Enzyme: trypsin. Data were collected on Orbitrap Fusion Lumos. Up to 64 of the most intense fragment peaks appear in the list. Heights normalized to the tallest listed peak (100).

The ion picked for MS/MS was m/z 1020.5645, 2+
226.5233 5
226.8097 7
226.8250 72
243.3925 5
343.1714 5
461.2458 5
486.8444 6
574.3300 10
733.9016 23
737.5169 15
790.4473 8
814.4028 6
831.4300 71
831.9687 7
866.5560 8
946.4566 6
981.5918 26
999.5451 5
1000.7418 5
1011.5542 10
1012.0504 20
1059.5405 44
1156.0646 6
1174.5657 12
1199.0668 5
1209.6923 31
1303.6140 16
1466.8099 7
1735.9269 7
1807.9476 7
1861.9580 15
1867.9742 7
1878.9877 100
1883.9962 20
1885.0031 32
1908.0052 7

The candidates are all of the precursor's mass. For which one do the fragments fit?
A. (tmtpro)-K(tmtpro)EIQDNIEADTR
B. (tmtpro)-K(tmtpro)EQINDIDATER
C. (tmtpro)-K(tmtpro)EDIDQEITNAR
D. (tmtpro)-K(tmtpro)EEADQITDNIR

Answer: C ((tmtpro)-K(tmtpro)EDIDQEITNAR). Number of matched b and y ions: 4 for A, 4 for B, 14 for C and 4 for D.

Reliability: 99%
Labelled peaks: y4 at 461.2458, y5 at 574.3300, y7 at 831.4300, y8 at 946.4566, y9 at 1059.5405, y10 at 1174.5657, y11 at 1303.6140, b1 at 737.5169, b2 at 866.5560, b3 at 981.5918, b5 at 1209.6923, b7 at 1466.8099, b7(2+) at 733.9016, b8(2+) at 790.4473, y3-NH3 at 343.1714, y7-NH3 at 814.4028, b9-H2O(2+) at 831.9687, prec-H2O(2+) at 1011.5542, prec-NH3(2+) at 1012.0504